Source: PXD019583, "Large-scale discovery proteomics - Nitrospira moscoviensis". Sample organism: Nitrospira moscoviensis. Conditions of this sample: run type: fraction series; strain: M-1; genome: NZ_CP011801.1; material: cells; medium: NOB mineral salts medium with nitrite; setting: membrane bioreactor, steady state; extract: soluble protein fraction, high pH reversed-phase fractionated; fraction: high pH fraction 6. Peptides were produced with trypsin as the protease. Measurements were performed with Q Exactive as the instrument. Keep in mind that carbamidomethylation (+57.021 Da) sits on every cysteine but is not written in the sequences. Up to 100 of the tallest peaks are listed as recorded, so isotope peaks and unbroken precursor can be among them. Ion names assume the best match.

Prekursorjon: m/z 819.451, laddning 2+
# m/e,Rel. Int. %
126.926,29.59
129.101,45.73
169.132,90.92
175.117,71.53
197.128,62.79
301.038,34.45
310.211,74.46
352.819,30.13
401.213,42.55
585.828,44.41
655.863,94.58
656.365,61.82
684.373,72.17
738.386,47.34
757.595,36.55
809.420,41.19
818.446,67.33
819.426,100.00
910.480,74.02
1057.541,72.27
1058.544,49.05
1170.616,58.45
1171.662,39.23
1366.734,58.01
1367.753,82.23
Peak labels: 169.132 internal VP-CO, 175.117 y1, 197.128 internal VP, 310.211 internal PVL, 401.213 y3, 585.828 y10^2, 738.386 y6, 809.420 y7, 910.480 y8, 1057.541 y9, 1058.544 y9 iso1, 1170.616 y10, 1366.734 y12
Rank 1: ATVPVLFTAHSLPER
Est. probability: 0.99
Could also be: nothing close
Mods: none | Explained intensity: 53% | Bond coverage: 8 of 14 | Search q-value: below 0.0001 | Protein: Ferrochelatase (hemH, A0A0K2GAC0) | Precursor neutral mass: 1636.887 Da | Stretches of unproven order: A1-V3, P4-V5, H10-L12, P13-E14